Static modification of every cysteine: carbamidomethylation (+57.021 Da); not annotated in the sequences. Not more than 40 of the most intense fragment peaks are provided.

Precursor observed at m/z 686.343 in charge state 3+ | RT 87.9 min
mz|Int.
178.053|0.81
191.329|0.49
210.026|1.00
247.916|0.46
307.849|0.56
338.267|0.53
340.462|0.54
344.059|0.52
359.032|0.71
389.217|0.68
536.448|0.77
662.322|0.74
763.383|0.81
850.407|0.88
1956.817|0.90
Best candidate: SGVDGPHFPLSLSTCLFGR[Label:13C(6)15N(4)]
Posterior probability: 60%
Alternative assignments: something unlisted (40%)
Peak labels: y7 850.407, y6 763.383, y5 662.322, y3 389.217

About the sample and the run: This sample is of Homo sapiens origin. Sample conditions: strain: HEK293; material: cells; extract: streptavidin pulldown; silac mix: light naive cells vs heavy SBP-tagged eIF4A1-expressing cells. The proteins were cleaved with trypsin. Spectra were acquired on Q Exactive.